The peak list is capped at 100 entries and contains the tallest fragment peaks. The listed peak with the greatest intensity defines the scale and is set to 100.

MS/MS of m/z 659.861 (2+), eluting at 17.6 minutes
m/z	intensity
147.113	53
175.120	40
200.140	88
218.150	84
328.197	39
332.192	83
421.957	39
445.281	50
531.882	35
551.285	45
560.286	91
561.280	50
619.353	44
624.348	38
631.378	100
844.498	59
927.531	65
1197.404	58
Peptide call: AKQM(ox)NVSVINAK
Certainty: 99%
Not ruled out: none
PTMs: oxidation on M4
Molecular formula: C55H99N17O18S
Monoisotopic mass: 1317.7075 Da
Share of listed intensity explained: 75%
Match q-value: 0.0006
Measured neutral mass: 1317.707 Da
Order not shown by the fragments: N5-V6, S7-V8
Peaks accounted for:
- y(6), 631.378
- y(10)++, 560.286
- b(2), 200.140
- y(2), 218.150
- y(3), 332.192
- y(9)-CH4SO, 927.531
- y(8), 844.498
- y(1), 147.113
- y(4), 445.281
- b(10)++, 551.285
- b(3), 328.197
- y(11)++, 624.348

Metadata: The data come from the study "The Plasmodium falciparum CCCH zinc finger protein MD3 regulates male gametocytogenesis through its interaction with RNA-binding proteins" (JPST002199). Sample details: organism: Plasmodium falciparum. Digestion was done with trypsin. Frag. method: HCD.